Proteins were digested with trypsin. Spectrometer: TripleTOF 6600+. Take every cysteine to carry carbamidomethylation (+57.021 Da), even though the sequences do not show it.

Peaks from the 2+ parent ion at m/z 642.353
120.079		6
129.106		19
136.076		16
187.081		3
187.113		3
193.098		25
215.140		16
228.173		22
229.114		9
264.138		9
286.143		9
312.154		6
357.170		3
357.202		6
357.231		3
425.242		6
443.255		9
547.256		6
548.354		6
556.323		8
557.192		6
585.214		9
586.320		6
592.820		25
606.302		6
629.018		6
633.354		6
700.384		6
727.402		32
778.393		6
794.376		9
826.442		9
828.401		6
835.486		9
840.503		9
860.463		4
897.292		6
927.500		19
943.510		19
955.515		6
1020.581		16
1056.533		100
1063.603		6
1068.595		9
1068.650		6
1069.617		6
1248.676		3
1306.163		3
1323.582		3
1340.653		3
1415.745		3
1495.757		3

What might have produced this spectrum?
VKETYDFLLR
Confidence: firm

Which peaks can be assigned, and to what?
1056.533 [y8]; 592.820 [y9^2]; 228.173 [b2]; 927.500 [y7]; 136.076 [imm. Y]; 826.442 [y6]; 120.079 [imm. F]; 548.354 [y4]; 633.354 [prec-H2O^2]

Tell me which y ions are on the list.
y4, y6, y7, y8 and y9.

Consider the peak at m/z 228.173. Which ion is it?
m/z 228.173 is due to b2, that is, the first 2 residues (VK), charge 1+.

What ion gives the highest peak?
It is y8 at m/z 1056.533: the last 8 residues (ETYDFLLR), charge 1+.